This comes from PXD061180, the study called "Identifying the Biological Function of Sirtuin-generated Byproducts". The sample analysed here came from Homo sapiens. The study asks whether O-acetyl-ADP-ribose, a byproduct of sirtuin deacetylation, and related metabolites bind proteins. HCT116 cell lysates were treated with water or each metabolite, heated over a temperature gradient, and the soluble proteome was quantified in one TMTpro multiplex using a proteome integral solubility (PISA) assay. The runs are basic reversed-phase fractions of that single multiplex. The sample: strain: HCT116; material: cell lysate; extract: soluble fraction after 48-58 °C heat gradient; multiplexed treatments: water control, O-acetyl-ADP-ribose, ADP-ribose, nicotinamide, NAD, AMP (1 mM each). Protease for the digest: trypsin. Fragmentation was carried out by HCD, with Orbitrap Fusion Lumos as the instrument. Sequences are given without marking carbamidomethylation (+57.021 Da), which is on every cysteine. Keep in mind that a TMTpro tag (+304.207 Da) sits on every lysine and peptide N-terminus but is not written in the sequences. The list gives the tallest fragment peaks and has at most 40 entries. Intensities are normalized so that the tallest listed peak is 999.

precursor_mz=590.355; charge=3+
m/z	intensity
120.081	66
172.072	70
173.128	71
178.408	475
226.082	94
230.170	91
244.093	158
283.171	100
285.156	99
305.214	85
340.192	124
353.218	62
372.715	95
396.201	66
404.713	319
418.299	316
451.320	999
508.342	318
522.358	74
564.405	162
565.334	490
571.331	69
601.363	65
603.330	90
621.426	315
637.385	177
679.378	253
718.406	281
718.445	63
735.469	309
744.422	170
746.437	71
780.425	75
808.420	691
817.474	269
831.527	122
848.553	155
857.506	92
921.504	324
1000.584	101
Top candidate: LM[Oxidation]NEILNGIK - firm, 99%
Modifications: oxidation on M2; Chemical formula: C66[13C]14H139N15[15N]4O22S; Matched intensity: 63%; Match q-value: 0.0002; Source protein: Multidrug resistance-associated protein 1 (ABCC1, P33527); Stretches of unproven order: none
Interpreted peaks: 172.072 is int. NG | 226.082 is int. NE-H2O | 244.093 is int. NE | 285.156 is int. LNG | 305.214 is intact tag | 418.299 is b1 | 451.320 is y1 | 564.405 is y2 | 565.334 is b2 | 621.426 is y3 | 679.378 is b3 | 718.445 is y4-NH3 | 735.469 is y4 | 744.422 is b4-CH4SO | 780.425 is a4 | 808.420 is b4 | 831.527 is y5-NH3 | 848.553 is y5 | 857.506 is b5-CH4SO | 921.504 is b5